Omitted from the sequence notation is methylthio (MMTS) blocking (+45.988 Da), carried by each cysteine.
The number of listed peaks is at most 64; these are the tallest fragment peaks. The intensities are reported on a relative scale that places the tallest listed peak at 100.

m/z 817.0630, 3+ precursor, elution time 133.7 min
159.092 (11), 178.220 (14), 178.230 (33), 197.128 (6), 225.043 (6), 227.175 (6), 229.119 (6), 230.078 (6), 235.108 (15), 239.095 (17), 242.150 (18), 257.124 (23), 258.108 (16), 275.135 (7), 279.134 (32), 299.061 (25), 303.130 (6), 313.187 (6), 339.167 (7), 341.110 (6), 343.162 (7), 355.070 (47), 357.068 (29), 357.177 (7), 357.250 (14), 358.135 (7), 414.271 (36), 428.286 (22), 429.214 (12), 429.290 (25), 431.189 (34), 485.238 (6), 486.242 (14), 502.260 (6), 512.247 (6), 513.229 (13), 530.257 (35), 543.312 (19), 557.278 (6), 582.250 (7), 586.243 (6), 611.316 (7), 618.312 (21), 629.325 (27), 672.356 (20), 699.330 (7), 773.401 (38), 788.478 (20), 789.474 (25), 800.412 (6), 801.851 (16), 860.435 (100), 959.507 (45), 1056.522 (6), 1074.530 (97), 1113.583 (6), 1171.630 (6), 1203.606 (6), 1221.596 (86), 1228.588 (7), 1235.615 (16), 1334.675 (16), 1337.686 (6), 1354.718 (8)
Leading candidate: SSQQVVEQDNLFDVSTEEGPIK (0.99)
Modifications: none
Chemical formula: C104H165N27O41
Intensity explained: 58%
Backbone bonds with an ion: 14 of 21
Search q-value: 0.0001
Taxon: Mus musculus
Precursor neutral mass: 2448.167 Da
Ions assigned:
159.092 11 ?
178.220 14 ?
178.230 33 ?
197.128 6 ?
225.043 6 ?
227.175 6 ?
229.119 6 internal VE
230.078 6 internal DN
235.108 15 ?
239.095 17 ?
242.150 18 ?
257.124 23 internal QQ
258.108 16 internal EQ
275.135 7 a3
279.134 32 ?
299.061 25 ?
303.130 6 b3
313.187 6 ?
339.167 7 internal VEQ-H2O
341.110 6 ?
343.162 7 internal DNL
355.070 47 ?
357.068 29 ?
357.177 7 internal VEQ
357.250 14 y3
358.135 7 internal QDN
414.271 36 y4
428.286 22 ?
429.214 12 ?
429.290 25 ?
431.189 34 b4
485.238 6 ?
486.242 14 ?
502.260 6 a5
512.247 6 b5-H2O
513.229 13 b5-NH3
530.257 35 b5
543.312 19 y5
557.278 6 ?
582.250 7 ?
586.243 6 ?
611.316 7 b6-H2O
618.312 21 ?
629.325 27 b6
672.356 20 y6
699.330 7 ?
773.401 38 y7
788.478 20 ?
789.474 25 ?
800.412 6 ?
801.851 16 ?
860.435 100 y8
959.507 45 y9
1056.522 6 y10-H2O
1074.530 97 y10
1113.583 6 ?
1171.630 6 ?
1203.606 6 ?
1221.596 86 y11
1228.588 7 b11
1235.615 16 ?
1334.675 16 y12
1337.686 6 ?
1354.718 8 ?

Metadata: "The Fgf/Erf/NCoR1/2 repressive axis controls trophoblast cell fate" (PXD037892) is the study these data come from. The sample originates from Mus musculus. Conditions of this sample: strain: TSGFP trophoblast stem cell line; material: trophoblast stem cells; genotype: Tbl1x-3xFlag overexpression; treatment: PD0325901; dose: 3 µM; extract: anti-FLAG co-immunoprecipitation of nuclear extract, on-bead digest; method: Orbitrap Fusion Lumos. Protease used: trypsin. The data were collected using HCD fragmentation.